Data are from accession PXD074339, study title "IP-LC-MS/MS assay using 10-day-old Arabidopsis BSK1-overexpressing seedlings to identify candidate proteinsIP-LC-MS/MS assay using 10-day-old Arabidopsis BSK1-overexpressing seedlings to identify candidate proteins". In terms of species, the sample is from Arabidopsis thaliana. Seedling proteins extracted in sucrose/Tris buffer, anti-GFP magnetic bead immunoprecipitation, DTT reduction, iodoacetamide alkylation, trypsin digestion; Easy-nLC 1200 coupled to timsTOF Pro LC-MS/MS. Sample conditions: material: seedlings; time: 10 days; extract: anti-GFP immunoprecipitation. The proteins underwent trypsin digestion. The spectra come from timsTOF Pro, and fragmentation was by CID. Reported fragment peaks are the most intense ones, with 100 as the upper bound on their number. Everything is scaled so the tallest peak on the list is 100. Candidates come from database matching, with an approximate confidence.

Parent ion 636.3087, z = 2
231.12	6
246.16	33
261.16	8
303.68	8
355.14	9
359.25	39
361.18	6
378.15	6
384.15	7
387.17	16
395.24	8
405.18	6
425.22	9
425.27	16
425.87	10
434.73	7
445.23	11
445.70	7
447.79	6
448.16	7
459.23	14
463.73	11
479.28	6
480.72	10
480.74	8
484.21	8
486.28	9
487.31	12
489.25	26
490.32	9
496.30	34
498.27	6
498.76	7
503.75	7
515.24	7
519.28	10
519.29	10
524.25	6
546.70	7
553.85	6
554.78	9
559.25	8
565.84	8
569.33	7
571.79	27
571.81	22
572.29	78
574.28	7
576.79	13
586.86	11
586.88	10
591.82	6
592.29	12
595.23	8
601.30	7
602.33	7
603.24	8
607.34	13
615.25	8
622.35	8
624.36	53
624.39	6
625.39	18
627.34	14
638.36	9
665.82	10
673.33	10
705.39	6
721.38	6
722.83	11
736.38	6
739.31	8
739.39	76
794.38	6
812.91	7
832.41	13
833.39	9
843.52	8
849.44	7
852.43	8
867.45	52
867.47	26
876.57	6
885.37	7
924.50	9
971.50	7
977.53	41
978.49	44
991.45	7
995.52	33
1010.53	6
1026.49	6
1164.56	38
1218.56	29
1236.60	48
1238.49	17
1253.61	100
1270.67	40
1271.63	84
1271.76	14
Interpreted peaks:
y2	246.16
y3	359.25
b3-H2O	387.17
b3	405.18
y7-H2O++	425.22
y4-NH3	479.28
y8-H2O++	489.25
y4	496.30
y8++	498.27
b4-H2O	515.24
y9++	571.79
y5-NH3	607.34
y5	624.36
y6-H2O	721.38
y6	739.39
y7-H2O	849.44
y7	867.45
y8-NH3	978.49
y8	995.52
b8	1026.49
b9-H2O	1164.56
precursor	1271.63
Ranking:
1. EFQQDQHLRA | 99%
Error: -2.0 ppm
Matched intensity: 38%
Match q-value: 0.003
Cleavage: one end was not made by the enzyme
Stretches of unproven order: R9-A10